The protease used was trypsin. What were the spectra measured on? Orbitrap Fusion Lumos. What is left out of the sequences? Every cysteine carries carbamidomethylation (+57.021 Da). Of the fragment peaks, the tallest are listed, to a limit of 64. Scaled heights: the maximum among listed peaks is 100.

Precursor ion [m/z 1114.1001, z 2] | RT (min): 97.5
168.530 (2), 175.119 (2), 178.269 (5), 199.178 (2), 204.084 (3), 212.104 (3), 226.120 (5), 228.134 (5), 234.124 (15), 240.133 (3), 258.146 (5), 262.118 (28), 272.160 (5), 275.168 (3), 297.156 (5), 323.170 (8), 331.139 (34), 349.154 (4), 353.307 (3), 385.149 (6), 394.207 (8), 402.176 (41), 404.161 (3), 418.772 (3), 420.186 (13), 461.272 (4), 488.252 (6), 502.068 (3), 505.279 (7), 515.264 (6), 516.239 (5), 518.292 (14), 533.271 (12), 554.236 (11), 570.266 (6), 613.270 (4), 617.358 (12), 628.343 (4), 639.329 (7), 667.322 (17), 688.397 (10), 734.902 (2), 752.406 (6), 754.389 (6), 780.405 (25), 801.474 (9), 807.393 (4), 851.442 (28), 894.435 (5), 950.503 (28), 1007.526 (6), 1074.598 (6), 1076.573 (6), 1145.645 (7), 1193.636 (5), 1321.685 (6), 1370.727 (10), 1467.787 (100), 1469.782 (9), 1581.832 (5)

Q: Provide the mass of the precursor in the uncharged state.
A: From (m/z − 1.00728) × 2 we get 2226.186 Da.

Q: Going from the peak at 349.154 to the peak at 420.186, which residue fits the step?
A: gap=71.032; residue=alanine (A); residue mass=71.037

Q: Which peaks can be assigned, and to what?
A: {"y14": 1467.787, "b4-18": 402.176, "b3-18": 331.139, "b2": 262.118, "int PPQACI": 667.322, "a2": 234.124, "y5": 518.292, "b4": 420.186, "y6": 617.358, "b5": 533.271, "int PPQAC": 554.236, "y13": 1370.727, "y7": 688.397, "y8": 801.474, "int PPQA": 394.207, "int PPQ": 323.170, "y11": 1145.645, "a5": 505.279, "int PQACI": 570.266, "y10": 1074.598, "b5-18": 515.264, "y15": 1581.832, "y2-17": 258.146, "int SAI": 272.160, "int PQ": 226.120, "int PQA": 297.156, "b5-17": 516.239, "int IN": 228.134, "b6-18": 628.343, "b3": 349.154, "y4": 461.272, "y2": 275.168, "int NP": 212.104}

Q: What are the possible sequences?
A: NFSAIINPPQACILAVGSVQK
Confidence in the match: very high